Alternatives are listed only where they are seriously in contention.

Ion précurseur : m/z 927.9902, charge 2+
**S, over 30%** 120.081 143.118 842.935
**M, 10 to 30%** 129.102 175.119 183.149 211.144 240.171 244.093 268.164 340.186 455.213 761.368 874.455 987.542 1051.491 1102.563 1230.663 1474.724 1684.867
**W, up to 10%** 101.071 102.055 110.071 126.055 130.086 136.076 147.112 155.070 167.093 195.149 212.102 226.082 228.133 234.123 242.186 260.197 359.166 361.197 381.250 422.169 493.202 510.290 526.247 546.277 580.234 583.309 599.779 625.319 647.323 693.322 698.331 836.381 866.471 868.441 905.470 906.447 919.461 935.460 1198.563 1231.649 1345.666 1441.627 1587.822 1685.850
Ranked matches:
- (cam)-IPIEDKDLINTANWR (0.85)
- other (0.15)
Modifications: carbamidomethylation on the N-terminus | Molecular formula: C82H131N23O26 | Theoretical neutral mass: 1853.9636 Da | Precursor error: +1.2 ppm | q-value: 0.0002 | Order taken from the database: A12-N13
Marked peaks: 102.055 is E immonium, 143.118 is a(1)+, 175.119 is y(1)+, 183.149 is internal PI-CO, 211.144 is internal PI, 228.133 is internal IN, 240.171 is a(2)+, 268.164 is b(2)+, 340.186 is internal PIE, 361.197 is y(2)+, 381.250 is b(3)+, 455.213 is internal PIED, 510.290 is b(4)+, 546.277 is y(4)+, 583.309 is internal PIEDK, 625.319 is b(5)+, 647.323 is y(5)+, 698.331 is internal PIEDKD, 761.368 is y(6)+, 842.935 is y(14)++, 868.441 is b(7)+, 874.455 is y(7)+, 919.461 is precursor-NH3++, 987.542 is y(8)+, 1102.563 is y(9)+, 1230.663 is y(10)+, 1345.666 is y(11)+, 1474.724 is y(12)+, 1587.822 is y(13)+, 1684.867 is y(14)+

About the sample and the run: Sampled organism(s): Homo sapiens. Tape-stripped stratum corneum; RapiGest extraction with sonication and heating, TCEP reduction, iodoacetamide alkylation, trypsin digestion, Oasis HLB desalting; label-free LC-MS/MS on Q Exactive. Cleaved with trypsin. The fragmentation method was HCD, and the measurements were made on Q Exactive.